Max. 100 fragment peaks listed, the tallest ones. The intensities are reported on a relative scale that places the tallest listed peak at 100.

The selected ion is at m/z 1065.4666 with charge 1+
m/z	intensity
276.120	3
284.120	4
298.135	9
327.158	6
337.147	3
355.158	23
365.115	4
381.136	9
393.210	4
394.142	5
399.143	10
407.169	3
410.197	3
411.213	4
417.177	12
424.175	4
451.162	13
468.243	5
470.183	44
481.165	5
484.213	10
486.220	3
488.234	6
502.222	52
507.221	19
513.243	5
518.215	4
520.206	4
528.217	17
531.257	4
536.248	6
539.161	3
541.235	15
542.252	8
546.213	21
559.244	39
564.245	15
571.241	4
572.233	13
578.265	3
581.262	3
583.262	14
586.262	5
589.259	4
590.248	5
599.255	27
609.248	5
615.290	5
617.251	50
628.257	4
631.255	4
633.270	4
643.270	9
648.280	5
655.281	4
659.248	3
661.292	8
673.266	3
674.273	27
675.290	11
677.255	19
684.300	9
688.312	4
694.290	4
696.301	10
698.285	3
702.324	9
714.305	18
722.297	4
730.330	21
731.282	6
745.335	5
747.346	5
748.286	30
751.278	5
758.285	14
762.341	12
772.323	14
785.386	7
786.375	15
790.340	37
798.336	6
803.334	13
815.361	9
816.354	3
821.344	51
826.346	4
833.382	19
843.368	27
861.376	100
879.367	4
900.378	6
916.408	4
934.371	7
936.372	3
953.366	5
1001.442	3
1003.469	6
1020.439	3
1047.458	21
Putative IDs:
  IMFDGPEAW: confident, 99%
Chemical formula: C50H68N10O14S
Monoisotopic mass: 1064.4637 Da
Error: -4.1 ppm
Backbone bonds with an ion: 7 of 8
Protein: Protein zer-1 homolog (ZER1, Q7Z7L7)
Position in protein: 641-649
Taxon: Homo sapiens
Order not shown by the fragments: I1-M2
Fragment matches: 502.22 is y4, 559.24 is y5, 674.27 is y6, 821.34 is y7, 507.22 is b4, 564.25 is b5, 661.29 is b6, 790.34 is b7, 861.38 is b8, 484.21 is y4-18, 541.24 is y5-18, 803.33 is y7-18, 934.37 is y8-18, 643.27 is b6-18, 772.32 is b7-18, 843.37 is b8-18, 536.25 is a5, 762.34 is a7, 833.38 is a8, 1047.46 is prec-18, 284.12 is GPE internal, 298.14 is PEA internal, 355.16 is GPEA internal, 394.14 is MFD internal, 399.14 is DGPE internal, 417.18 is FDGP internal, 451.16 is MFDG internal

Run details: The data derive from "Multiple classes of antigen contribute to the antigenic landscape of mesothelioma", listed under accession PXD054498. Sample organism: Homo sapiens. Sample details: material: pleural effusion cells; clinical group: epithelioid malignant pleural mesothelioma; extract: HLA class I peptides (W6/32 immunoprecipitation). The peptides went into the measurement without being digested by a protease. Instrument of acquisition: Bruker Daltonics timsTOF series.